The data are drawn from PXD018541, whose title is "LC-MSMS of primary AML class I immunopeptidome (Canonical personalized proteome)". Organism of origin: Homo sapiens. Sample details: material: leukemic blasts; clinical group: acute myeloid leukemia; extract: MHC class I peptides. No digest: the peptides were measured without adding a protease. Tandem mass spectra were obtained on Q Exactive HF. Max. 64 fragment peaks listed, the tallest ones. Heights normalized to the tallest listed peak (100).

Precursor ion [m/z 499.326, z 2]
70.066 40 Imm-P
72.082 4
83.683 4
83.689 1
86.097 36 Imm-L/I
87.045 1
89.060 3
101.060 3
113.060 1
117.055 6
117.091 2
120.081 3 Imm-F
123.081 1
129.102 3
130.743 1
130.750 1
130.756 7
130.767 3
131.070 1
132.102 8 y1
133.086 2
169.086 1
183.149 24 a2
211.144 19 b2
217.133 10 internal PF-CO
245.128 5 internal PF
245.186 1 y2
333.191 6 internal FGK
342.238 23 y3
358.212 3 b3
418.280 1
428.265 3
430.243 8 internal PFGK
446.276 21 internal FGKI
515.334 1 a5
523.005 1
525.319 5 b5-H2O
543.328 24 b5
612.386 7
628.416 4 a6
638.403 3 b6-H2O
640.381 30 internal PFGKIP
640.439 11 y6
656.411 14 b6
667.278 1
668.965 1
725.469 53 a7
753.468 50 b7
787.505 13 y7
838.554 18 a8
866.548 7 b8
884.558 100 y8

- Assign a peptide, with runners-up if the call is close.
  LPFGKIPIL
Probability: 0.99
Alternatives: none close

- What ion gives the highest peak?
  That peak, m/z 884.558, is y8: the last 8 residues (PFGKIPIL), charge 1+.

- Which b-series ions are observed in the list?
  b2, b3, b5, b6, b7 and b8.